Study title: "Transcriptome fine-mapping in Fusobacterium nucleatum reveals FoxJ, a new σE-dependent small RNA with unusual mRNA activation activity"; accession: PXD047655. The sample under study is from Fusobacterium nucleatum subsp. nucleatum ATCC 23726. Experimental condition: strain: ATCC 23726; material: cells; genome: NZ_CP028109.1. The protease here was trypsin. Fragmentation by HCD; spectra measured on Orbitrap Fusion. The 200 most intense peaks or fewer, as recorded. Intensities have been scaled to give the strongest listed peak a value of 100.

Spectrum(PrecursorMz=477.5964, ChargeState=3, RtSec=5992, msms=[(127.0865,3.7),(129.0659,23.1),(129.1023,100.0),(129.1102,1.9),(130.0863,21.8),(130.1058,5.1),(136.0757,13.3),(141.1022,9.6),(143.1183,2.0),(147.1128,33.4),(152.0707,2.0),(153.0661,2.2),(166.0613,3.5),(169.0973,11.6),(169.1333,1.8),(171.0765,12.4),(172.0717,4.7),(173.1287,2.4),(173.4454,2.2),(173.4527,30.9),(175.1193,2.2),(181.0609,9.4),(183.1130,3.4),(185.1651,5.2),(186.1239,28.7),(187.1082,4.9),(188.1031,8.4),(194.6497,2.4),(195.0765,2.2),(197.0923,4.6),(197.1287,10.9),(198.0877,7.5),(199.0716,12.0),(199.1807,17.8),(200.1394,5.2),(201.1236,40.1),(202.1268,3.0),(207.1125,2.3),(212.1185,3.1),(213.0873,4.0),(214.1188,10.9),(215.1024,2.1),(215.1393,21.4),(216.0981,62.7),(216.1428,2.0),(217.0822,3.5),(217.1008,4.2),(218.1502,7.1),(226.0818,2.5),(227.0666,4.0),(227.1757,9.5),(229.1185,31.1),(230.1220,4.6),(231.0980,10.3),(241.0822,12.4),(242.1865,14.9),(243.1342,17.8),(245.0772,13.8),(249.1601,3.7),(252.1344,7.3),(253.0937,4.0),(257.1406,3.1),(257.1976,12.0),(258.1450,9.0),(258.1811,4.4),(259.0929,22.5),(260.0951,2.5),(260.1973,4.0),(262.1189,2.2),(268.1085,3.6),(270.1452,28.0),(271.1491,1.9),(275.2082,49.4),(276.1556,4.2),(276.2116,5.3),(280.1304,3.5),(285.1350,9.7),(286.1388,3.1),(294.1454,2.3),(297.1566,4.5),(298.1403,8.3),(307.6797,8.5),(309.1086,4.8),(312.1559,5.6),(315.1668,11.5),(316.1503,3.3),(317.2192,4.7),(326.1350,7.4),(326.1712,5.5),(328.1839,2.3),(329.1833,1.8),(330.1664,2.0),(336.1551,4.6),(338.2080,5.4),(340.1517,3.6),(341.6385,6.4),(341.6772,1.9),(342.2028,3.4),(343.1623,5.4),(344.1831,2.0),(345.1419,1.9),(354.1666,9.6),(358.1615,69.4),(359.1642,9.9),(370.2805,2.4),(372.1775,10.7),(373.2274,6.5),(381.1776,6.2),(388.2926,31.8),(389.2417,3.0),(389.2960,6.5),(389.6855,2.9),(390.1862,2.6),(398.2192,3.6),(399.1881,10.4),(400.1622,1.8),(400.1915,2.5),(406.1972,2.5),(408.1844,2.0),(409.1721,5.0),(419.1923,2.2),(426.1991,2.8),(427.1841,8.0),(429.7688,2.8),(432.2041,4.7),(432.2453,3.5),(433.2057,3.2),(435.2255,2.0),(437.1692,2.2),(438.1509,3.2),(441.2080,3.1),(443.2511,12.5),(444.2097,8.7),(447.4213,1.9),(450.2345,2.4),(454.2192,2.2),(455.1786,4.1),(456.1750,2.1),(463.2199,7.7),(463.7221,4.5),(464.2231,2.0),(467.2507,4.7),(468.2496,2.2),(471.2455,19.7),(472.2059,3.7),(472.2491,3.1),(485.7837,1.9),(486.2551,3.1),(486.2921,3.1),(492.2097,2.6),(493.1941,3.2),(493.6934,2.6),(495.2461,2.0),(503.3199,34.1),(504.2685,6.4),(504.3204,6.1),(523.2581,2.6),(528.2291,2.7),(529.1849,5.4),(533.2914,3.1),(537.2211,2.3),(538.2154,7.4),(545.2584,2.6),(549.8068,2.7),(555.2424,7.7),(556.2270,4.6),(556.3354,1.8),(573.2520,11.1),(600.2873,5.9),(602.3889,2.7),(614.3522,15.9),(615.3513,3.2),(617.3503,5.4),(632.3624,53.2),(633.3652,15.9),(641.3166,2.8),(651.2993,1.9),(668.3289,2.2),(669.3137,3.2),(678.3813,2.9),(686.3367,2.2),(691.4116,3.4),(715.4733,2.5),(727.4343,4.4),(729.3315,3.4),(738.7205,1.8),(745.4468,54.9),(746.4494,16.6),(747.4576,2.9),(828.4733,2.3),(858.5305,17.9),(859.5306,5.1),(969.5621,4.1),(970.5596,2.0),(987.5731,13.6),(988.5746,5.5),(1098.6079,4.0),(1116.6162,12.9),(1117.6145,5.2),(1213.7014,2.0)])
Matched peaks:
y(1) +K 147.1128
y(2) +K 275.2082
y(3) +I 388.2926
y(3)++ 194.6497
y(4) +D 503.3199
y(5) +E 632.3624
y(6) +L 745.4468
y(6)++ 373.2274
y(7) +I 858.5305
y(7)++ 429.7688
y(8) +E 987.5731
y(9) +E 1116.6162
b(2) +TN 216.0981
b(3) +V 315.1668
b(4) +E 444.2097
b(5) +E 573.2520
b(6) +I 686.3367
y(1)-H2O 129.1023
y(1)-NH3 130.0863
y(2)-H2O 257.1976
y(2)-NH3 258.1811
y(3)-H2O 370.2805
y(4)-NH3 486.2921
y(5)-H2O 614.3522
y(5)-H2O++ 307.6797
y(6)-H2O 727.4343
y(8)-H2O 969.5621
y(9)-H2O 1098.6079
y(9)-H2O++ 549.8068
b(2)-H2O 198.0877
b(2)-NH3 199.0716
b(3)-H2O 297.1566
b(3)-NH3 298.1403
b(4)-H2O 426.1991
b(4)-NH3 427.1841
b(5)-H2O 555.2424
b(5)-NH3 556.2270
b(6)-H2O 668.3289
b(6)-NH3 669.3137
a(2) 188.1031
a(5) 545.2584
int VEE-H2O 340.1517
int NVE 343.1623
int EEI-H2O 354.1666
int VEE 358.1615
int EEI 372.1775
int VEEI 471.2455
int NVEE 472.2059
int EDIK 486.2551
y(1)-H2O isotope 130.1058
b(2) isotope 217.1008
y(2) isotope 276.2116
int VEE isotope 359.1642
y(3) isotope 389.2960
int VEEI isotope 472.2491
y(4) isotope 504.3204
y(5)-H2O isotope 615.3513
y(5) isotope 633.3652
y(6) isotope 746.4494
y(6) 2nd isotope 747.4576
y(7) isotope 859.5306
y(8)-H2O isotope 970.5596
y(8) isotope 988.5746
y(9) isotope 1117.6145
Sequences that fit: {"TNVEEILEDIKK": "secure, 99%"}
PTMs: none | Elemental formula: C62H107N15O23 | Theoretical neutral mass: 1429.7664 Da | Error: +0.7 ppm | From protein: Pyridoxal phosphate homeostasis protein (HMPREF0397_0206, D5RAH1) | Neutral mass: 1429.767 Da | Order not fixed by the main ion series: T1-N2